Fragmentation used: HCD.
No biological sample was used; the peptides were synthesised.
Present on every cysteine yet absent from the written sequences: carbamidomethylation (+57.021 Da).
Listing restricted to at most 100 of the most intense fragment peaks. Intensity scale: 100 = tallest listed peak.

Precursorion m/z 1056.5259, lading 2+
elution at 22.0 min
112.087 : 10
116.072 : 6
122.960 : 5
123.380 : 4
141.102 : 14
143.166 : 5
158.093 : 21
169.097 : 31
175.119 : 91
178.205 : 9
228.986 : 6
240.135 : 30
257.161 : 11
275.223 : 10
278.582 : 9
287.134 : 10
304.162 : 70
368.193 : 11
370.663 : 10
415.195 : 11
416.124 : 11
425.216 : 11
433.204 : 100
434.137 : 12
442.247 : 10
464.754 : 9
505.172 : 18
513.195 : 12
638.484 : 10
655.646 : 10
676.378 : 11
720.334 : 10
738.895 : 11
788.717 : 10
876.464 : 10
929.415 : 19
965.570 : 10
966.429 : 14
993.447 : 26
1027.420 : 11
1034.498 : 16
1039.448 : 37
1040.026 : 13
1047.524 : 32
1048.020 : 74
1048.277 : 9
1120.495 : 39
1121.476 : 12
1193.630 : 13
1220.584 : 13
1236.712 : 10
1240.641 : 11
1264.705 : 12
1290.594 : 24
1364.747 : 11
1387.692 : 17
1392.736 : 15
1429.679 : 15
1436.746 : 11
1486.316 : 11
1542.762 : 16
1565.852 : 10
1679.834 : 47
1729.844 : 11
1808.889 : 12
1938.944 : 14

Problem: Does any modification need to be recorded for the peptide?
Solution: Nope.

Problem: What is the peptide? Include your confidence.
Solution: PAAQGQLRAVSNAQTADEER
Chance of being right: 99%
Alternative assignments: nothing close

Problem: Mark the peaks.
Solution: R-NH3 immonium (112.087) | a2 (141.102) | y1-NH3 (158.093) | b2 (169.097) | y1 (175.119) | b3 (240.135) | y2-NH3 (287.134) | y2 (304.162) | b4 (368.193) | y3-H2O (415.195) | b5 (425.216) | y3 (433.204) | b9-NH3 (876.464) | precursor-H2O^2 (1047.524) | precursor-NH3^2 (1048.020) | y10 (1120.495) | b12 (1193.630) | y12 (1290.594) | a14 (1364.747) | b14 (1392.736) | y13-NH3 (1429.679) | y14-NH3 (1542.762) | b17 (1679.834) | b18 (1808.889)

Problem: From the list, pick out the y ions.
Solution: y1, y2, y3, y10 and y12.

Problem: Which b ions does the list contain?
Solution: b2, b3, b4, b5, b12, b14, b17 and b18.

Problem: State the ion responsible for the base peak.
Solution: The peak at m/z 433.204 is the ion y3, which here means the last 3 residues (EER), charge 1+.

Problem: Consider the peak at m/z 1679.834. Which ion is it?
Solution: The signal at m/z 1679.834 is annotated b17: the first 17 residues (PAAQGQLRAVSNAQTAD), charge 1+.